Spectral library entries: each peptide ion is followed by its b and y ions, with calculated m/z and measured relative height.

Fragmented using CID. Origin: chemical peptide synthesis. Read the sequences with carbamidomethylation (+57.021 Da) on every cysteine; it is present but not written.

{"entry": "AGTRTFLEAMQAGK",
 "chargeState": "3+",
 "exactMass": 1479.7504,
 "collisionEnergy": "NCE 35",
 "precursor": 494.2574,
 "peak_list": [[147.113,2.24,"y1"],[193.611,0.39,"b4++"],[202.119,0.60,"y4++"],[204.134,9.91,"y2"],[230.114,1.50,"b3"],[244.135,2.26,"b5++"],[267.639,7.12,"y5++"],[275.171,21.41,"y3"],[303.157,21.64,"y6++"],[317.669,5.05,"b6++"],[367.679,10.62,"y7++"],[374.211,39.58,"b7++"],[386.215,12.49,"b4"],[403.230,33.37,"y4"],[424.221,32.89,"y8++"],[438.732,83.64,"b8++"],[474.251,70.80,"b9++"],[487.262,3.00,"b5"],[497.755,0.17,"y9++"],[534.270,65.82,"y5"],[539.771,8.90,"b10++"],[603.800,21.94,"b11++"],[605.308,100.00,"y6"],[626.329,6.63,"y11++"],[634.331,29.66,"b6"],[639.319,16.75,"b12++"],[667.830,9.49,"b13++"],[676.853,13.01,"y12++"],[705.364,10.08,"y13++"],[734.350,59.96,"y7"],[747.415,26.15,"b7"],[847.434,5.00,"y8"],[876.457,13.11,"b8"],[947.495,8.26,"b9"],[994.503,0.15,"y9"],[1095.550,0.07,"y10"]]}

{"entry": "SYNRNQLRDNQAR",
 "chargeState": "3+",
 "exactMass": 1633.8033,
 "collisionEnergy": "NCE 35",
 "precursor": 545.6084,
 "peak_list": [[175.119,5.91,"y1"],[246.156,1.89,"y2"],[251.103,2.53,"b2"],[261.127,0.26,"b4++"],[302.146,0.14,"y5++"],[318.148,0.82,"b5++"],[365.146,2.92,"b3"],[374.215,5.56,"y3"],[380.196,1.87,"y6++"],[382.178,2.42,"b6++"],[436.738,7.56,"y7++"],[488.258,53.22,"y4"],[500.768,5.16,"y8++"],[516.770,18.38,"b8++"],[521.247,5.71,"b4"],[557.789,12.96,"y9++"],[574.284,100.00,"b9++"],[603.284,13.49,"y5"],[631.305,7.97,"b10++"],[635.290,2.67,"b5"],[695.335,20.37,"b11++"],[730.853,21.74,"b12++"],[759.386,5.28,"y6"],[763.348,4.64,"b6"],[774.393,1.12,"y12++"],[872.470,0.28,"y7"],[876.432,2.91,"b7"],[1032.533,0.74,"b8"]]}

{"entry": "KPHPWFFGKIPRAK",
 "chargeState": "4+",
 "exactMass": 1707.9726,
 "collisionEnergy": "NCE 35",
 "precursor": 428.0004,
 "peak_list": [[125.422,0.07,"y3+++"],[147.113,0.43,"y1"],[182.111,0.08,"b3++"],[195.467,0.08,"y5+++"],[216.120,0.10,"b5+++"],[218.150,0.41,"y2"],[226.155,3.00,"b2"],[230.637,0.12,"b4++"],[236.156,2.94,"y4++"],[238.166,0.11,"y6+++"],[257.173,0.32,"y7+++"],[265.143,0.10,"b6+++"],[292.698,3.67,"y5++"],[306.196,0.98,"y8+++"],[314.166,0.42,"b7+++"],[323.677,1.25,"b5++"],[333.173,0.52,"b8+++"],[355.219,1.25,"y9+++"],[356.745,0.61,"y6++"],[363.214,7.28,"b3"],[374.251,0.35,"y3"],[375.871,0.88,"b9+++"],[385.256,2.18,"y7++"],[397.211,1.03,"b6++"],[413.566,4.20,"b10+++"],[417.245,0.62,"y10+++"],[445.917,0.35,"b11+++"],[449.596,100.00,"y11+++"],[458.790,3.34,"y8++"],[460.267,0.93,"b4"],[471.304,16.39,"y4"],[495.282,2.52,"y12+++"],[497.951,0.31,"b12+++"],[499.256,1.04,"b8++"],[521.630,3.76,"b13+++"],[527.633,34.08,"y13+++"],[532.324,14.78,"y9++"],[563.303,0.92,"b9++"],[584.388,2.19,"y5"],[619.845,0.27,"b10++"],[625.364,3.71,"y10++"],[646.346,0.20,"b5"],[668.372,0.10,"b11++"],[673.890,8.61,"y11++"],[712.483,0.05,"y6"],[742.420,0.22,"y12++"],[746.422,0.06,"b12++"],[769.504,0.29,"y7"],[793.414,0.11,"b6"],[940.483,0.02,"b7"],[997.504,0.21,"b8"],[1063.641,0.02,"y9"],[1125.599,0.01,"b9"]]}

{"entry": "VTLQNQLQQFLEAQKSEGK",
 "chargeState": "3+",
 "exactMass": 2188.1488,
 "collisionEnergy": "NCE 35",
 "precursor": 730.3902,
 "peak_list": [[204.134,0.11,"y2"],[314.207,1.08,"b3"],[333.177,0.63,"y3"],[374.203,1.23,"y7++"],[420.209,1.58,"y4"],[438.725,1.76,"y8++"],[442.266,3.23,"b4"],[495.267,1.51,"y9++"],[548.304,2.48,"y5"],[556.309,3.87,"b5"],[568.801,3.36,"y10++"],[632.830,3.67,"y11++"],[676.362,4.93,"y6"],[684.367,5.79,"b6"],[696.859,8.91,"y12++"],[747.400,4.09,"y7"],[753.402,10.69,"y13++"],[797.452,2.78,"b7"],[817.431,33.54,"y14++"],[874.452,100.00,"y15++"],[876.442,7.50,"y8"],[885.481,3.90,"b15++"],[925.510,3.87,"b8"],[928.997,4.26,"b16++"],[938.482,38.84,"y16++"],[989.526,3.11,"y9"],[993.518,5.40,"b17++"],[995.024,61.57,"y17++"],[1022.029,5.51,"b18++"],[1045.547,11.54,"y18++"],[1053.569,1.21,"b9"],[1136.595,1.47,"y10"],[1200.637,1.71,"b10"],[1264.653,1.26,"y11"],[1313.721,5.36,"b11"],[1392.712,0.22,"y12"],[1442.764,0.21,"b12"],[1505.796,0.08,"y13"],[1513.801,0.37,"b13"]]}

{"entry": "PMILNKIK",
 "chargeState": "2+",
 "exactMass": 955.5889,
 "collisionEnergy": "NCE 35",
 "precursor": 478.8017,
 "peak_list": [[147.113,3.75,"y1"],[229.101,41.33,"b2"],[260.197,3.70,"y2"],[308.213,0.11,"y5++"],[342.185,17.70,"b3"],[349.207,0.32,"b6++"],[364.755,2.08,"y6++"],[388.292,3.20,"y3"],[405.749,3.16,"b7++"],[430.275,10.72,"y7++"],[455.269,6.37,"b4"],[502.335,16.55,"y4"],[569.312,2.39,"b5"],[615.419,45.53,"y5"],[697.407,10.76,"b6"],[728.503,100.00,"y6"],[810.491,26.00,"b7"],[859.543,17.74,"y7"]]}

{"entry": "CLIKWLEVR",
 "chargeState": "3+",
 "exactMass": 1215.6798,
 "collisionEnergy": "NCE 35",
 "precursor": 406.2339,
 "peak_list": [[175.119,5.11,"y1"],[202.119,0.56,"y3++"],[258.661,3.65,"y4++"],[274.122,53.91,"b2"],[274.187,53.91,"y2"],[351.700,13.64,"y5++"],[387.206,8.21,"b3"],[403.230,0.81,"y3"],[407.736,0.02,"b6++"],[415.748,8.86,"y6++"],[472.257,100.00,"b7++"],[472.290,100.00,"y7++"],[515.301,2.81,"b4"],[516.314,15.60,"y4"],[521.791,0.33,"b8++"],[528.832,6.94,"y8++"],[701.380,5.75,"b5"],[702.393,18.30,"y5"],[814.464,1.25,"b6"],[830.488,0.57,"y6"],[943.507,0.14,"b7"],[943.572,0.14,"y7"]]}

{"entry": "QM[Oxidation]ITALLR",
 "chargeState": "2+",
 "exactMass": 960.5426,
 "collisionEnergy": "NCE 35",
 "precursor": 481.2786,
 "peak_list": [[175.119,4.92,"y1"],[276.101,0.36,"b2"],[287.190,0.44,"y5++"],[288.203,8.89,"y2"],[389.185,1.05,"b3"],[401.287,8.98,"y3"],[417.249,2.70,"y7++"],[472.324,100.00,"y4"],[490.233,0.31,"b4"],[561.270,0.87,"b5"],[573.372,10.66,"y5"],[674.354,0.62,"b6"],[686.456,6.29,"y6"],[787.438,1.08,"b7"],[833.491,1.55,"y7"]]}

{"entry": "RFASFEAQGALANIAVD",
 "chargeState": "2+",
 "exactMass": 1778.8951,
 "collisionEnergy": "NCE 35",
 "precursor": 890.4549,
 "peak_list": [[304.150,2.12,"y3"],[304.177,2.12,"b2"],[375.214,2.56,"b3"],[417.234,3.36,"y4"],[462.246,1.81,"b4"],[469.230,5.08,"b8++"],[497.741,0.51,"b9++"],[531.277,3.82,"y5"],[533.259,1.45,"b10++"],[589.801,4.07,"b11++"],[602.314,5.47,"y6"],[609.314,4.47,"b5"],[625.320,4.84,"b12++"],[682.341,13.06,"b13++"],[715.398,10.22,"y7"],[738.883,71.83,"b14++"],[774.402,42.26,"b15++"],[786.436,4.37,"y8"],[809.394,17.60,"b7"],[823.936,100.00,"b16++"],[843.457,8.71,"y9"],[937.453,20.08,"b8"],[971.516,5.65,"y10"],[994.474,4.93,"b9"],[1042.553,5.66,"y11"],[1065.511,24.44,"b10"],[1171.595,3.05,"y12"],[1178.595,27.95,"b11"],[1249.632,22.27,"b12"],[1318.664,2.78,"y13"],[1363.675,9.36,"b13"],[1405.696,1.78,"y14"],[1476.733,11.75,"y15"],[1476.759,11.75,"b14"],[1547.797,2.92,"b15"]]}

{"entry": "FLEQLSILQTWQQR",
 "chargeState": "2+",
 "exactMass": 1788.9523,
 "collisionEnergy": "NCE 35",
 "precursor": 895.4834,
 "peak_list": [[261.160,0.77,"b2"],[303.178,7.86,"y2"],[390.202,2.81,"b3"],[431.236,27.17,"y3"],[480.257,1.30,"y7++"],[518.261,7.95,"b4"],[536.799,0.20,"y8++"],[617.315,48.27,"y4"],[631.345,21.85,"b5"],[700.886,22.63,"y11++"],[718.363,79.69,"y5"],[718.377,79.69,"b6"],[765.407,11.59,"y12++"],[821.949,3.88,"y13++"],[831.461,32.23,"b7"],[846.422,81.84,"y6"],[944.545,34.25,"b8"],[959.506,100.00,"y7"],[1072.590,56.10,"y8"],[1072.604,56.10,"b9"],[1159.622,63.82,"y9"],[1173.651,26.54,"b10"],[1272.706,17.09,"y10"],[1359.731,13.89,"b11"],[1400.765,5.69,"y11"],[1487.789,11.98,"b12"],[1529.807,2.42,"y12"],[1615.848,9.12,"b13"],[1642.891,0.82,"y13"]]}

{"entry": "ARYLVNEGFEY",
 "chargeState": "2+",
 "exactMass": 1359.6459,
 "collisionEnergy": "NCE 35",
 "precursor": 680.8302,
 "peak_list": [[228.146,2.14,"b2"],[302.184,0.15,"b5++"],[311.124,11.71,"y2"],[359.206,0.06,"b6++"],[391.209,2.31,"b3"],[423.727,0.39,"b7++"],[452.238,2.03,"b8++"],[458.192,4.11,"y3"],[504.293,20.32,"b4"],[515.214,7.40,"y4"],[525.772,21.19,"b9++"],[590.293,100.00,"b10++"],[603.361,67.43,"b5"],[644.256,11.14,"y5"],[645.312,2.48,"y10++"],[717.404,20.53,"b6"],[758.299,40.31,"y6"],[846.447,33.47,"b7"],[857.368,12.18,"y7"],[903.468,18.75,"b8"],[970.452,1.88,"y8"],[1050.537,72.02,"b9"],[1133.515,4.76,"y9"],[1179.579,28.98,"b10"],[1289.616,0.01,"y10"]]}

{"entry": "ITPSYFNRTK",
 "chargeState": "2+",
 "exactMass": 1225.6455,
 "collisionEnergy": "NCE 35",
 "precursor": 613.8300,
 "peak_list": [[215.139,1.97,"b2"],[248.160,0.19,"y2"],[312.192,0.05,"b3"],[333.190,0.03,"y5++"],[399.224,0.33,"b4"],[404.262,0.43,"y3"],[414.722,0.79,"y6++"],[458.238,0.73,"y7++"],[490.253,0.16,"b8++"],[506.764,100.00,"y8++"],[518.305,1.18,"y4"],[540.777,0.38,"b9++"],[557.288,7.63,"y9++"],[562.287,2.07,"b5"],[665.373,3.00,"y5"],[709.356,0.15,"b6"],[823.398,0.07,"b7"],[828.436,2.19,"y6"],[915.468,1.70,"y7"],[979.500,0.48,"b8"],[1012.521,11.64,"y8"],[1080.547,0.57,"b9"],[1113.569,0.04,"y9"]]}